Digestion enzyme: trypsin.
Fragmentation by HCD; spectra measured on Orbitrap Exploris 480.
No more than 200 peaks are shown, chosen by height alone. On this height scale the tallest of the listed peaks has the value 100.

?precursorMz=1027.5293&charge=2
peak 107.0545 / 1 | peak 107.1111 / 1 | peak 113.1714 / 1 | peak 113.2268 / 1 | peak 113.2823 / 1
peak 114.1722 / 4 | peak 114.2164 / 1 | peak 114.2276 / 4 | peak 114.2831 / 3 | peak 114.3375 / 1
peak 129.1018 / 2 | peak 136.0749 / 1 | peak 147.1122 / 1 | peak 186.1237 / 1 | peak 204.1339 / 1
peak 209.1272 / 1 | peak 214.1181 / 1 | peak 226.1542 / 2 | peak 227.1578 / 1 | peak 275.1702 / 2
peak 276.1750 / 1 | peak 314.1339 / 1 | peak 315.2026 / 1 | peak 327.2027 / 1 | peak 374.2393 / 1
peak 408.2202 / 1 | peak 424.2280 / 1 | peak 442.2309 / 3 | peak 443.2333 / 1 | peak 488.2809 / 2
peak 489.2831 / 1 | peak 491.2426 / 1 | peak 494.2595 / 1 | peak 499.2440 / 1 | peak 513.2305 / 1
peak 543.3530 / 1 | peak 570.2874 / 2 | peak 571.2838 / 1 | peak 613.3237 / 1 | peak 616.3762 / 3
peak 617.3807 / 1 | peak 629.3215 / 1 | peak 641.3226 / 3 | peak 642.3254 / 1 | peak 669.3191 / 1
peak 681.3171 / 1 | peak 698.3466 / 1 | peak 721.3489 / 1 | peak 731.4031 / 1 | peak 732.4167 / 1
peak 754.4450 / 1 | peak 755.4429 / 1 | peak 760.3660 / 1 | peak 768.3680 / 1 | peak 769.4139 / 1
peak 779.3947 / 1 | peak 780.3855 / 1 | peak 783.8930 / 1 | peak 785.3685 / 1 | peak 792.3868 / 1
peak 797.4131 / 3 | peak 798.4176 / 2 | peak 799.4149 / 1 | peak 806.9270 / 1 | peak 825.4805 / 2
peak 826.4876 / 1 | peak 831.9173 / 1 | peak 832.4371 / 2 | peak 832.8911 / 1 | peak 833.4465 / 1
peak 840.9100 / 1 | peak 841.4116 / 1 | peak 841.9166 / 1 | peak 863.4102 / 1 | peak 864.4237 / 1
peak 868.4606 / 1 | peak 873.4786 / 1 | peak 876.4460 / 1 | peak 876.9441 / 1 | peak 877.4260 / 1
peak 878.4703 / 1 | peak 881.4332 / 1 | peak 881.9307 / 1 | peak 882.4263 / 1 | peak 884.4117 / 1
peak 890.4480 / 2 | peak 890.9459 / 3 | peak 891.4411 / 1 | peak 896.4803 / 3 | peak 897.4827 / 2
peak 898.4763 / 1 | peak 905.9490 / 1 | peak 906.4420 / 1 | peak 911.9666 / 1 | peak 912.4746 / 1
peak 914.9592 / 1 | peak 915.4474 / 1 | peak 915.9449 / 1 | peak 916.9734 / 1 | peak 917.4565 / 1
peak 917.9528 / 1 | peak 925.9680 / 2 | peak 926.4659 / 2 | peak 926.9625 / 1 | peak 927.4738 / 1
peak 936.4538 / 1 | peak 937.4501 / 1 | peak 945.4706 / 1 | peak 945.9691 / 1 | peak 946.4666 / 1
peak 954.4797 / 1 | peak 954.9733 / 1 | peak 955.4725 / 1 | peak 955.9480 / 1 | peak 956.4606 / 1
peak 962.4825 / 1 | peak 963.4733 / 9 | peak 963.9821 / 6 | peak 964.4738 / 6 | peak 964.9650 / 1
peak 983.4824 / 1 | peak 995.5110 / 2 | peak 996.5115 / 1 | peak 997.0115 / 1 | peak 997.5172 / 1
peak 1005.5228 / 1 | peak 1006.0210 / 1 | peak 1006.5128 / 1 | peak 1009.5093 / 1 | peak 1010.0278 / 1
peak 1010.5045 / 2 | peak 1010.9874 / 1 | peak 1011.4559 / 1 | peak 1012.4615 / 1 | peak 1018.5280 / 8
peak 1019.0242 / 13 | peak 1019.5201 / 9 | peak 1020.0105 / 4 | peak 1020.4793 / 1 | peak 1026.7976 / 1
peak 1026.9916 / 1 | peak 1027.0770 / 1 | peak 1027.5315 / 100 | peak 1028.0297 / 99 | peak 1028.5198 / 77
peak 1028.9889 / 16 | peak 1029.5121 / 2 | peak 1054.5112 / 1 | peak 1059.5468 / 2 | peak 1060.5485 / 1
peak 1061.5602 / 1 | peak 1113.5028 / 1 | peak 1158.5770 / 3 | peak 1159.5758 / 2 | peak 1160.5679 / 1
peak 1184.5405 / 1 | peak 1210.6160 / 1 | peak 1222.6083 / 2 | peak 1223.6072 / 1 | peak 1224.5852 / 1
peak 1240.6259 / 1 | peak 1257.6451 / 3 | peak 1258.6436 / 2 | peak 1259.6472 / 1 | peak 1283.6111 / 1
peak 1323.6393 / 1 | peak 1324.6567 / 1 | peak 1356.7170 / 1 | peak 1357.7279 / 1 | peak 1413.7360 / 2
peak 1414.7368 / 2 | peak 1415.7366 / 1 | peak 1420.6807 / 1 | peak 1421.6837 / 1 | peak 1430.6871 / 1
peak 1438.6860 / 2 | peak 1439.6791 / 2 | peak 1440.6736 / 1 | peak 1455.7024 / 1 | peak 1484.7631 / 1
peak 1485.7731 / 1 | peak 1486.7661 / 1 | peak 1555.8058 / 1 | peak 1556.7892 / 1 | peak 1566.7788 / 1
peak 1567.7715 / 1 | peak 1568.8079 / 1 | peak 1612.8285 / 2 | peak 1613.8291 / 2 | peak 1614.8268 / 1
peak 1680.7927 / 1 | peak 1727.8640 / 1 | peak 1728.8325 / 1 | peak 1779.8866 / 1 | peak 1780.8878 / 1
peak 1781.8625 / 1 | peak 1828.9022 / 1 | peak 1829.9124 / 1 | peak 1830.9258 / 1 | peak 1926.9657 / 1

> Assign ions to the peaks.
147.1122 = y1, 204.1339 = y2, 275.1702 = y3, 374.2393 = y4, 488.2809 = y5, 616.3762 = y6, 731.4031 = y7, 995.5110 = y9, 1158.5770 = y10, 1257.6451 = y11, 629.3215 = y11^2, 1356.7170 = y12, 1413.7360 = y13, 1484.7631 = y14, 1555.8058 = y15, 1612.8285 = y16, 806.9270 = y16^2, 1727.8640 = y17, 864.4237 = y17^2, 1828.9022 = y18, 914.9592 = y18^2, 963.4733 = y19^2, 226.1542 = b2, 327.2027 = b3, 442.2309 = b4, 499.2440 = b5, 570.2874 = b6, 641.3226 = b7, 698.3466 = b8, 797.4131 = b9, 896.4803 = b10, 1059.5468 = b11, 1222.6083 = b12, 1438.6860 = b14, 1566.7788 = b15, 783.8930 = b15^2, 840.9100 = b16^2, 1779.8866 = b17, 890.4480 = b17^2, 925.9680 = b18^2, 954.4797 = b19^2, 129.1018 = y1-H2O, 186.1237 = y2-H2O, 571.2838 = y10-NH3^2, 1240.6259 = y11-NH3, 905.9490 = y18-H2O^2, 954.9733 = y19-NH3^2, 209.1272 = b2-NH3, 681.3171 = b8-NH3, 779.3947 = b9-H2O, 780.3855 = b9-NH3, 878.4703 = b10-H2O, 1420.6807 = b14-H2O, 831.9173 = b16-H2O^2, 881.4332 = b17-H2O^2, 917.4565 = b18-NH3^2, 945.4706 = b19-H2O^2, 769.4139 = a9, 1018.5280 = precursor-H2O^2, 1019.0242 = precursor-NH3^2, 1027.5315 = precursor^2, 214.1181 = int NV, 314.1339 = int PTD, 513.2305 = int PTDGAA, 136.0749 = imm Y, 227.1578 = b2 13C, 276.1750 = y3 13C, 443.2333 = b4 13C, 489.2831 = y5 13C, 617.3807 = y6 13C, 642.3254 = b7 13C, 798.4176 = b9 13C, 799.4149 = b9 13C2, 841.4116 = b16^2 13C, 841.9166 = b16^2 13C2, 881.9307 = b17-H2O^2 13C, 882.4263 = b17-H2O^2 13C2, 890.9459 = b17^2 13C, 891.4411 = b17^2 13C2, 897.4827 = b10 13C, 917.9528 = b18-NH3^2 13C, 926.4659 = b18^2 13C, 926.9625 = b18^2 13C2, 945.9691 = b19-H2O^2 13C, 946.4666 = b19-H2O^2 13C2, 955.4725 = y19-NH3^2 13C, 963.9821 = y19^2 13C, 996.5115 = y9 13C, 997.5172 = y9 13C2, 1019.5201 = precursor-NH3^2 13C, 1028.0297 = precursor^2 13C, 1060.5485 = b11 13C, 1061.5602 = b11 13C2, 1159.5758 = y10 13C, 1223.6072 = b12 13C, 1258.6436 = y11 13C, 1259.6472 = y11 13C2, 1357.7279 = y12 13C, 1414.7368 = y13 13C, 1415.7366 = y13 13C2, 1421.6837 = b14-H2O 13C, 1439.6791 = b14 13C, 1440.6736 = b14 13C2, 1485.7731 = y14 13C, 1486.7661 = y14 13C2, 1567.7715 = b15 13C, 1613.8291 = y16 13C, 1614.8268 = y16 13C2, 1780.8878 = b17 13C, 1829.9124 = y18 13C, 1830.9258 = y18 13C2

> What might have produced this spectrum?
KPTDGAAGVVYYTDKNVAGK
Estimated probability: 0.99
Close rivals: none close

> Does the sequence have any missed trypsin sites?
Missed cleavage count: 1; located after K15.